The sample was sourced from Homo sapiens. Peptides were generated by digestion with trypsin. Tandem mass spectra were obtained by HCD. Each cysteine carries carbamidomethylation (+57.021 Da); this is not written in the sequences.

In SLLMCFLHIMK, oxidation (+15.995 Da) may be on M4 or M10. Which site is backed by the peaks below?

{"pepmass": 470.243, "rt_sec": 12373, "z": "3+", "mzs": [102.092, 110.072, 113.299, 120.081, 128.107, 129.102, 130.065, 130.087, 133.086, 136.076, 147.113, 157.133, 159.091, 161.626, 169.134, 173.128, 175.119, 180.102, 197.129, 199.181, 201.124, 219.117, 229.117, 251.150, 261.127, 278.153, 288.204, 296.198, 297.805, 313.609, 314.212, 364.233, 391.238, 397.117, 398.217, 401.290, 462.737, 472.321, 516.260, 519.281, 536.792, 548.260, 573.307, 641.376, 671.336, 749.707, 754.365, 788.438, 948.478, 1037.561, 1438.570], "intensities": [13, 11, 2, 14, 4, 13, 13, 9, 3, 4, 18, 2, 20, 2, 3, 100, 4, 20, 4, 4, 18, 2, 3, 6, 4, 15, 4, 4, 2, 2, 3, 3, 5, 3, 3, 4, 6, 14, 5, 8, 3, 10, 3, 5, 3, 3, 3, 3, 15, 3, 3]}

M4, not M10, is consistent with y2 at 278.153, y3 at 391.238 and y7 at 948.478. Localized to M4: SLLM(ox)CFLHIMK.

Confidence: confident
Peaks accounted for: 110.072 imm H, 120.081 imm F, 129.102 y1-H2O, 130.087 y1-NH3, 147.113 y1, 173.128 a2, 201.124 b2, 251.150 LH internal, 261.127 y2-NH3, 278.153 y2, 296.198 b3-H2O, 314.212 b3, 364.233 LHI internal, 391.238 y3, 398.217 FLH internal, 516.260 y8-CH4SO^2, 548.260 y8^2, 641.376 y5, 788.438 y6, 948.478 y7